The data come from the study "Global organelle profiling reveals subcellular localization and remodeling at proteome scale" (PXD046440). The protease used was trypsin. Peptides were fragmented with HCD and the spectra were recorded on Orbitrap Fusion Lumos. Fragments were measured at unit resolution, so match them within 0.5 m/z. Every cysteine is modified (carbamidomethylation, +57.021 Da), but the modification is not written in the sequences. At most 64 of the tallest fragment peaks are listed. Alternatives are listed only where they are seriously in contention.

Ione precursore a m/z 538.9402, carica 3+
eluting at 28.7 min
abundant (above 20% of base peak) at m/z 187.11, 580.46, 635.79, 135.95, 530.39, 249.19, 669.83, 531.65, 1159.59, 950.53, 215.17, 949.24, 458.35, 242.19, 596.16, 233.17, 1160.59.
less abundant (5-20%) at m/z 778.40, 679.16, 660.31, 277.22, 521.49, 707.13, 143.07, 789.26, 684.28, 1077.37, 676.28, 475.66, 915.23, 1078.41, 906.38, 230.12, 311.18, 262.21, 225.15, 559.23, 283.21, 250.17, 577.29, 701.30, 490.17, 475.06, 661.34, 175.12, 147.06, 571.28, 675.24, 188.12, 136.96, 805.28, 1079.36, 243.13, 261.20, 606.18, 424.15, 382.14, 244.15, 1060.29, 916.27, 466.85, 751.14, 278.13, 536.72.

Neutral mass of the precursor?
1613.799 Da, obtained as 3 × (m/z − 1.00728).

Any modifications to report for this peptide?
No modification to report.

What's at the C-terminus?
K = lysine.

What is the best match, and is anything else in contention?
* TLLQPFHATGAESDK (0.99)

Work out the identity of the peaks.
a2 at 187.11; y11++ at 580.46; y10++ at 531.65; y11 at 1159.59; b2 at 215.17; y9++ at 458.35; y11 iso1 at 1160.59; y8 at 778.40; y2 at 262.21; y13++ at 701.30; y3++ at 175.12; y1 at 147.06; y6 at 606.18